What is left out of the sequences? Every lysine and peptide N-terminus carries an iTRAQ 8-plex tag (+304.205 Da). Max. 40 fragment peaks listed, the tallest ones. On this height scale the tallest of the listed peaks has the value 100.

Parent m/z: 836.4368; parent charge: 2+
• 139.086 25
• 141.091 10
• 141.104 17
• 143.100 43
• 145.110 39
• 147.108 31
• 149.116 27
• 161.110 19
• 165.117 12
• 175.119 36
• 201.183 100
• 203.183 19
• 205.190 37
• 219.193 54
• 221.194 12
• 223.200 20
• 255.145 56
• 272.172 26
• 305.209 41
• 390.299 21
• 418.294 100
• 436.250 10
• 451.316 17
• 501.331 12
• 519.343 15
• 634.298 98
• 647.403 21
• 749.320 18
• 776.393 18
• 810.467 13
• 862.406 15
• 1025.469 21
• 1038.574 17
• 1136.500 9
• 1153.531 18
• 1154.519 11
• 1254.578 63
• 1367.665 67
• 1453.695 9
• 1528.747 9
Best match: LTQYIDSSGMPR
Certainty: 0.99
Other possibilities: -
Modifications: only the fixed ones
Precursor error: -0.8 ppm
Neutral mass: 1670.859 Da
Order not fixed by the main ion series: S7-M10
Peak identities: 418.294 (b1), 634.298 (y6), 1254.578 (y11), 255.145 (y2-NH3), 175.119 (y1), 272.172 (y2), 647.403 (b3), 390.299 (a1), 1025.469 (y9), 1153.531 (y10), 749.320 (y7), 1038.574 (b6), 519.343 (b2), 862.406 (y8), 810.467 (b4), 501.331 (b2-H2O), 1136.500 (y10-NH3)

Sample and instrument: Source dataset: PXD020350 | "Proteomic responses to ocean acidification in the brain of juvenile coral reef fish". Sample: Acanthochromis polyacanthus. Whole brain proteins from AllPrep flow-through, acetone precipitated, urea lysis, trypsin digestion, Sep-Pak desalting, iTRAQ 8-plex labelling of pooled samples, SCX fractionation into 15 fractions, nanoLC-MS/MS on Q Exactive HF, positive mode, top-10 HCD, three technical replicates. The sample: material: whole brain; time: juvenile, 5 weeks old; extract: protein, tryptic peptides, SCX fractionated; mixed channels: control and elevated CO2 (short-term, long-term, inter-generational) for sensitive and tolerant parental phenotypes. Digestion: trypsin. The instrument was Q Exactive HF.